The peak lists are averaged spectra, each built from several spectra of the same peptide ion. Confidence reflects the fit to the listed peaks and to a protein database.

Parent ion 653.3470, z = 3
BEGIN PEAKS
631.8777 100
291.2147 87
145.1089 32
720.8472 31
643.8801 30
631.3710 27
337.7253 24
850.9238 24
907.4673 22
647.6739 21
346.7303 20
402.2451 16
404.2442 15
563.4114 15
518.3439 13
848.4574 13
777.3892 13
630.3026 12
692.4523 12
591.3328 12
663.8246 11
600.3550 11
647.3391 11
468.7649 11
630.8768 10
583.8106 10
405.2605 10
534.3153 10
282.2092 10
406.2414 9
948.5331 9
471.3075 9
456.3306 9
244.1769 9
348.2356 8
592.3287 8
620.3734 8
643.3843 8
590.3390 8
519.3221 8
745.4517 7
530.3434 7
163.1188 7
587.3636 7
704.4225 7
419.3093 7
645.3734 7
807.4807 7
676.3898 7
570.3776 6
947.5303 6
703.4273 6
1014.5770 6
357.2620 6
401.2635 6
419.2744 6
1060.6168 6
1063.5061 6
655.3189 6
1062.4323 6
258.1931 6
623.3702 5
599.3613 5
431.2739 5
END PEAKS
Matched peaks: 291.2147 = y1 | 145.1089 = whole tag | 720.8472 = y9^2+ | 337.7253 = y3-18^2+ | 850.9238 = y11^2+ | 647.6739 = precursor-17^3+ | 346.7303 = y3^2+ | 402.2451 = int. EK(+144.10) | 404.2442 = y4^2+ | 563.4114 = y2 | 518.3439 = b3 | 777.3892 = y10^2+ | 692.4523 = y3 | 663.8246 = y8^2+ | 647.3391 = precursor-18^3+ | 468.7649 = y5^2+ | 583.8106 = y7^2+ | 405.2605 = b2 | 282.2092 = y2^2+ | 807.4807 = y4 | 655.3189 = y8-17^2+ | 258.1931 = b1
Top hit: (+144.10)-IFINC(+57.02)TEEDEK(+144.10)K(+144.10)
Match confidence: confident, 99%
Theoretical neutral mass: 1957.0192 Da
Backbone bonds with an ion: 10 of 11
Order not shown by the fragments: T6-E7

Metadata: Biological source: Plasmodium falciparum. The fragments were produced by HCD.